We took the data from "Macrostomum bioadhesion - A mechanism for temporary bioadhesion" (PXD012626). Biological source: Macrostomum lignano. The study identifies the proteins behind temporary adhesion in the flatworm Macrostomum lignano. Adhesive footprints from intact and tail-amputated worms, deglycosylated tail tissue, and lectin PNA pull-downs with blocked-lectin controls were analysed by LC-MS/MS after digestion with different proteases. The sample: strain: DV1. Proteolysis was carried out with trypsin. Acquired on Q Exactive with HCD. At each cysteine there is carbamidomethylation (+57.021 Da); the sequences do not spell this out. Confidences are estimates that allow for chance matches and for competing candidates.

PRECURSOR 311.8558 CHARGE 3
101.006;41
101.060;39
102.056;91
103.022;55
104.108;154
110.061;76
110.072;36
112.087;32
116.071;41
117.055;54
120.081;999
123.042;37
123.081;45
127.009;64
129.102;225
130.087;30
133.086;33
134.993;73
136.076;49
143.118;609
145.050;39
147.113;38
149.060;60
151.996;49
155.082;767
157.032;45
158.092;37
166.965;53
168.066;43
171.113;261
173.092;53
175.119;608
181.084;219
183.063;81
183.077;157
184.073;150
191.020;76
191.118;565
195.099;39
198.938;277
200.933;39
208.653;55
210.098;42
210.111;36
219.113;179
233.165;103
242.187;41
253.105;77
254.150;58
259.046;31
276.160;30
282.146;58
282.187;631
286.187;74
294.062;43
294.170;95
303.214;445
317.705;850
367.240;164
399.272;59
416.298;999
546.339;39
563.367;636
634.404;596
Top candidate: EAVAFLKR
Match confidence: 99%
Monoisotopic mass: 932.5444 Da | Mass error: +1.3 ppm | Backbone bonds with an ion: 6 of 7 | Stretches of unproven order: E1-A2
Peaks accounted for:
101.006;41 [?]
101.060;39 [?]
102.056;91 [a1]
103.022;55 [?]
104.108;154 [?]
110.061;76 [?]
110.072;36 [?]
112.087;32 [Imm-R-NH3]
116.071;41 [?]
117.055;54 [?]
120.081;999 [Imm-F]
123.042;37 [?]
123.081;45 [?]
127.009;64 [?]
129.102;225 [?]
130.087;30 [?]
133.086;33 [?]
134.993;73 [?]
136.076;49 [?]
143.118;609 [internal-AV-CO]
145.050;39 [?]
147.113;38 [?]
149.060;60 [?]
151.996;49 [?]
155.082;767 [?]
157.032;45 [?]
158.092;37 [y1-NH3]
166.965;53 [?]
168.066;43 [?]
171.113;261 [internal-AV]
173.092;53 [a2]
175.119;608 [y1]
181.084;219 [?]
183.063;81 [?]
183.077;157 [b2-H2O]
184.073;150 [?]
191.020;76 [?]
191.118;565 [internal-AF-CO]
195.099;39 [?]
198.938;277 [?]
200.933;39 [?]
208.653;55 [y3++]
210.098;42 [?]
210.111;36 [?]
219.113;179 [internal-AF]
233.165;103 [?]
242.187;41 [internal-LK]
253.105;77 [?]
254.150;58 [?]
259.046;31 [?]
276.160;30 [?]
282.146;58 [b3-H2O]
282.187;631 [y4++]
286.187;74 [y2-NH3]
294.062;43 [?]
294.170;95 [?]
303.214;445 [y2]
317.705;850 [y5++]
367.240;164 [y6++]
399.272;59 [y3-NH3]
416.298;999 [y3]
546.339;39 [y4-NH3]
563.367;636 [y4]
634.404;596 [y5]